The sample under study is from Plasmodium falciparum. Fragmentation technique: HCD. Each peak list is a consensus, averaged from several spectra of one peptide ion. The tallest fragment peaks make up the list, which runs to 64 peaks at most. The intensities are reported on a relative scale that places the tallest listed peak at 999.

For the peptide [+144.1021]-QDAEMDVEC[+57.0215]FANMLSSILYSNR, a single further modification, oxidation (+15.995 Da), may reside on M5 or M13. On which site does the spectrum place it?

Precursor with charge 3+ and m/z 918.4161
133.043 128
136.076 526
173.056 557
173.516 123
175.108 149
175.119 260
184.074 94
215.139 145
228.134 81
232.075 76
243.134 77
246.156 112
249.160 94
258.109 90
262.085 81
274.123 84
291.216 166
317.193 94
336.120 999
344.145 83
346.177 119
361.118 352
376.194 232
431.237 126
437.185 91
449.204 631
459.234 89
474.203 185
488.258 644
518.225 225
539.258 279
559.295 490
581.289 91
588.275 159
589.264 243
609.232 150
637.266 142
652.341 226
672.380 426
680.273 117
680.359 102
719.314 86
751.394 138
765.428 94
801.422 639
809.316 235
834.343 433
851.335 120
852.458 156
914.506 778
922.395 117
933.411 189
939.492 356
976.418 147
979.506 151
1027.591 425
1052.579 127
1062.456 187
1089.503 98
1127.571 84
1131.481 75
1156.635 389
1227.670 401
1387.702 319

It is M13, and not M5, that fits b6 at 834.343, b7 at 933.411 and b8 at 1062.456. The site turns out to be M13: [+144.1021]-QDAEMDVEC[+57.0215]FANM[+15.9949]LSSILYSNR.

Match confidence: firm, 99%
Fragment ions:
Imm-Y 136.076
b6 834.343
y8 939.492
y4 539.258
y1 175.119
y3 376.194
y5 652.341
b7 933.411
b8 1062.456
b4 588.275
y7 852.458
Imm-C(cam) 133.043
y9 1052.579
a3 431.237
y6 765.428
b3 459.234
b5 719.314
DVE internal 344.145